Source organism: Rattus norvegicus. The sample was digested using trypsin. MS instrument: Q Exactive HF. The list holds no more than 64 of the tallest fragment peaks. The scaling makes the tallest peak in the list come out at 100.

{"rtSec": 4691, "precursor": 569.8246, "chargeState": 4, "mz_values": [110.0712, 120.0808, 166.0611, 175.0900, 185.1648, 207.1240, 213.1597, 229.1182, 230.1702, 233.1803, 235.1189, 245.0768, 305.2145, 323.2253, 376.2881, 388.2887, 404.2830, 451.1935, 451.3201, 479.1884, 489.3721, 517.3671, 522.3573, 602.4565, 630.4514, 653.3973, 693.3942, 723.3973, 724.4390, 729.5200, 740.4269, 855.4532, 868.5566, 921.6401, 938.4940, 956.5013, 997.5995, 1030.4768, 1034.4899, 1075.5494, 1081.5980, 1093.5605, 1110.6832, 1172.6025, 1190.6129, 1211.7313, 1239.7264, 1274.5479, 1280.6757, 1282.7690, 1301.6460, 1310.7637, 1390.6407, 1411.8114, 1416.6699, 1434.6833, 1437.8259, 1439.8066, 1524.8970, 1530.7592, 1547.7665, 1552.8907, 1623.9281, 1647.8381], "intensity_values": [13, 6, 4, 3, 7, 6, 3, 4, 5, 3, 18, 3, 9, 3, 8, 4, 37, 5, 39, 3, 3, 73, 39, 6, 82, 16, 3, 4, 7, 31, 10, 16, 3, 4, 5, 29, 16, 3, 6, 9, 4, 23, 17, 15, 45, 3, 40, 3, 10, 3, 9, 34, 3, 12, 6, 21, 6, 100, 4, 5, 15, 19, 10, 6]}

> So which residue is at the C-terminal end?
It is lysine (K).

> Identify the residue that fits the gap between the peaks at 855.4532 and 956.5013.
The match is threonine (T): gap 101.0481, residue mass 101.0477.

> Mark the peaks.
m/z 451.32: y1 +K(tmtpro)
m/z 522.36: y2 +A
m/z 740.43: y3 +W(diox)
m/z 855.45: y4 +D
m/z 956.50: y5 +T
m/z 1093.56: y6 +H
m/z 1190.61: y7 +P
m/z 1434.68: y9 +DE
m/z 1547.77: y10 +I
m/z 404.28: b1 +(tmtpro)-V
m/z 517.37: b2 +L
m/z 630.45: b3 +L
m/z 729.52: b4 +V
m/z 723.40: y3-NH3
m/z 938.49: y5-H2O
m/z 1075.55: y6-H2O
m/z 1172.60: y7-H2O
m/z 1301.65: y8-H2O
m/z 1416.67: y9-H2O
m/z 376.29: a1
m/z 489.37: a2
m/z 602.46: a3
m/z 185.16: int(LV-CO)
m/z 207.12: int(PH-CO)
m/z 213.16: int(LV)
m/z 229.12: int(ID)
m/z 235.12: int(PH)
m/z 245.08: int(DE)
m/z 451.19: int(PHTD)
m/z 479.19: int(DEPH)
m/z 110.07: immonium H
m/z 305.21: intact tag

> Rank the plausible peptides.
(tmtpro)-VLLVIDEPHTDW(diox)AK(tmtpro)
Probability correct: 90%